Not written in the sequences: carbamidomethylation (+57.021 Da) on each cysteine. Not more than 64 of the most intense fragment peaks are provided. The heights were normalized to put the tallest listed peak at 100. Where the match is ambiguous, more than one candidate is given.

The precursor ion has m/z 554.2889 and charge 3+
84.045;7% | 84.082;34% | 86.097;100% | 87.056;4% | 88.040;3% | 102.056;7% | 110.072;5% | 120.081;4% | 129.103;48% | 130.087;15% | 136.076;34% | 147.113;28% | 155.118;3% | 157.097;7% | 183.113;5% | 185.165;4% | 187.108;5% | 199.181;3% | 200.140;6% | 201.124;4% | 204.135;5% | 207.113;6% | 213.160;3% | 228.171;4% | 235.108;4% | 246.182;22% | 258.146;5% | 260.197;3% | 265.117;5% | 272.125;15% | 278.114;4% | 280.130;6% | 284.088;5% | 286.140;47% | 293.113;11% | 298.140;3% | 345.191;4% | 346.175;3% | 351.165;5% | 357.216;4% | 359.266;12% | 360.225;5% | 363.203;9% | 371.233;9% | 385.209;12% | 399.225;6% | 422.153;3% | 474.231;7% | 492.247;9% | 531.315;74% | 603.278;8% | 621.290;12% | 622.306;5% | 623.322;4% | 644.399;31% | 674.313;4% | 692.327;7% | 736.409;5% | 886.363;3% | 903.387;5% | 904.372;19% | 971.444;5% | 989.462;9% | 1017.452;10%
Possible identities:
* KAYEEAN(-nh3)DLLGDIVK: 75%
Precursor neutral mass: 1659.845 Da
Fragment assignments: [(147.11, "y1 +K"), (246.18, "y2 +V"), (359.27, "y3 +I"), (531.32, "y5 +GD"), (644.40, "y6 +L"), (200.14, "b2 +KA"), (363.20, "b3 +Y"), (492.25, "b4 +E"), (621.29, "b5 +E"), (692.33, "b6 +A"), (904.37, "b8 +N(-nh3)D"), (1017.45, "b9 +L"), (129.10, "y1-H2O"), (130.09, "y1-NH3"), (228.17, "y2-H2O"), (183.11, "b2-NH3"), (345.19, "b3-H2O"), (346.18, "b3-NH3"), (474.23, "b4-H2O"), (603.28, "b5-H2O"), (674.31, "b6-H2O"), (886.36, "b8-H2O"), (989.46, "a9"), (185.17, "int(IV-CO)"), (207.11, "int(AY-CO)"), (213.16, "int(IV)"), (235.11, "int(AY)"), (265.12, "int(YE-CO)"), (284.09, "int(AN(-nh3)D)"), (286.14, "int(LGD)"), (293.11, "int(YE)"), (385.21, "int(GDIV)"), (399.23, "int(DLLG)"), (422.15, "int(YEE)"), (84.05, "immonium E-H2O"), (84.08, "immonium K-NH3"), (86.10, "immonium L/I"), (88.04, "immonium D"), (102.06, "immonium E"), (136.08, "immonium Y")]

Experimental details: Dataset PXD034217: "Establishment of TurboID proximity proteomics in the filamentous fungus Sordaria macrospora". Sample from Sordaria macrospora. Enzyme used for proteolysis: trypsin. Acquisition instrument: Q Exactive HF. Peaks come from MaxQuant's processed lists, in which most multiply charged fragments are given as 1+.